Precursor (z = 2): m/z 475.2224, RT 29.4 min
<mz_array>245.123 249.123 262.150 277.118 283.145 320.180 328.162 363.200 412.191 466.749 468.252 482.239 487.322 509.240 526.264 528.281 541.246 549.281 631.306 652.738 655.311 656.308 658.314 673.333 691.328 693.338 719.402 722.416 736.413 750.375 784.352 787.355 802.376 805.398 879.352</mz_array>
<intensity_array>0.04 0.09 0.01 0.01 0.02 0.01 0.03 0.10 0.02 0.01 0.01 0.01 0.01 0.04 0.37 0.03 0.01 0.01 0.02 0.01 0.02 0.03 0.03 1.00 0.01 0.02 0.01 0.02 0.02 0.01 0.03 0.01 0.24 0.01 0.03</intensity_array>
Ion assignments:
ion	m/z
y2	262.150
y3	363.200
y4	526.264
y5	673.333
y6	802.376
b2	277.118
y2-NH3	245.123
y4-NH3	509.240
y5-NH3	656.308
y5-H2O++	328.162
a2	249.123
int(FYT)	412.191
Putative IDs:
1) FEFYTSR: very strong, 99%
Modified residues: none
Chemical formula: C45H60N10O13
Calculated mass: 948.4341 Da
Backbone bonds with an ion: 5 of 6
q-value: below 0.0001
Precursor neutral mass: 948.430 Da
Residues the ladder does not order: S6-R7

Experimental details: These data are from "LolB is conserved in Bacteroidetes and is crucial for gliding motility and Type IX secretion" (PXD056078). Species of origin: Flavobacterium johnsoniae. Digested with trypsin. The data come from timsTOF Pro.